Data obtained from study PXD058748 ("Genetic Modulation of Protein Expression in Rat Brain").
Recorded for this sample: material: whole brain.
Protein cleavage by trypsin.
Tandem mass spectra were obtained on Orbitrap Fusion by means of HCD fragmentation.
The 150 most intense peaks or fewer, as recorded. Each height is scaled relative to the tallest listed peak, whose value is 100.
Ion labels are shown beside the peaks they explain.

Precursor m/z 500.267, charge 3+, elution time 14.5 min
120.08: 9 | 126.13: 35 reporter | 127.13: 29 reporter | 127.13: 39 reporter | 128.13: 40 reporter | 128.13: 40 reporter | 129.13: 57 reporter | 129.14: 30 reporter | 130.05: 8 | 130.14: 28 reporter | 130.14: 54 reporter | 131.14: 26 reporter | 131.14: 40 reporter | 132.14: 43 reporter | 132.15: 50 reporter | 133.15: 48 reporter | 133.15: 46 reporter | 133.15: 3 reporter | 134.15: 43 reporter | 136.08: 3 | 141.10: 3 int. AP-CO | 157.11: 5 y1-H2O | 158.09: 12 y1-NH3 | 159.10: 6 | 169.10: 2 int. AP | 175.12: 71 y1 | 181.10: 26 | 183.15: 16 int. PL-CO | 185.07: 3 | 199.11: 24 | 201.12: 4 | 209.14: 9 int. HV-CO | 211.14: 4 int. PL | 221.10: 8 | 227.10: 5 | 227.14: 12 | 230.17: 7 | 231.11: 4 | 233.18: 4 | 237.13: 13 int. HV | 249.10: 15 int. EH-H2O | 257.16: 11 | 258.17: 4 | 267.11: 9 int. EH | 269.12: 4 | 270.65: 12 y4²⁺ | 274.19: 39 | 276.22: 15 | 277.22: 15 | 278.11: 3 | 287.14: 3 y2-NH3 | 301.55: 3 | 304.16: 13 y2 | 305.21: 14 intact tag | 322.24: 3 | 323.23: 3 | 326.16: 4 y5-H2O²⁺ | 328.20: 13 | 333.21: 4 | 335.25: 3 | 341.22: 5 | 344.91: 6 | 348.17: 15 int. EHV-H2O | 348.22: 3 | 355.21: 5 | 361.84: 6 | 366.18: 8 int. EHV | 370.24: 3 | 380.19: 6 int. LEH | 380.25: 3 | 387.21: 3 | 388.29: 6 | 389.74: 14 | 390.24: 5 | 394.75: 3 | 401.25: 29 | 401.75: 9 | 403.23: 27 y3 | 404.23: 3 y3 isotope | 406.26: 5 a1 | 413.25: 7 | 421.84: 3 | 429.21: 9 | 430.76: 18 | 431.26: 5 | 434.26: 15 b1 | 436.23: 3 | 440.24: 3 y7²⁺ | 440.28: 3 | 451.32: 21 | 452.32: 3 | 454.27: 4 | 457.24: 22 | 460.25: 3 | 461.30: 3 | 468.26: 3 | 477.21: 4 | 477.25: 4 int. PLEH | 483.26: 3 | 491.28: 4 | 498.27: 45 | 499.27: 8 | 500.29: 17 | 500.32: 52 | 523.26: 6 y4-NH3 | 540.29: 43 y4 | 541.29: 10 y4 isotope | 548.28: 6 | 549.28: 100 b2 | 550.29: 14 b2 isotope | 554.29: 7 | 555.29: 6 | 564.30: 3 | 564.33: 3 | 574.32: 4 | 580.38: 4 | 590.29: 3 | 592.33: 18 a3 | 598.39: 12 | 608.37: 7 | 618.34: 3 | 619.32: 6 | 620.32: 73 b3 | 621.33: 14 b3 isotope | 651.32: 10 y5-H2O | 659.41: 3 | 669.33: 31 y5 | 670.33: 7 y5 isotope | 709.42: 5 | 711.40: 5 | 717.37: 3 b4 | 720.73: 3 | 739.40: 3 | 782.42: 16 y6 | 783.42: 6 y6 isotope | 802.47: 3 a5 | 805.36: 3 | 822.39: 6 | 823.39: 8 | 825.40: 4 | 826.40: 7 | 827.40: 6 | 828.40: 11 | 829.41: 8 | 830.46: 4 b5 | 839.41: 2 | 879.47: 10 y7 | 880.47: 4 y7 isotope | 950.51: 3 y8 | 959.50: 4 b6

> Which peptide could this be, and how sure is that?
1) [TMTpro]-EDAPLEHVER | 0.99

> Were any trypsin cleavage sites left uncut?
Zero.

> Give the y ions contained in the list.
y1, y2, y3, y4, y5, y6, y7 and y8.

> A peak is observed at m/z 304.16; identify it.
The signal at m/z 304.16 corresponds to y2, namely the last 2 residues (ER), charge 1+.

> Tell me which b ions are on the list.
b1, b2, b3, b4, b5 and b6.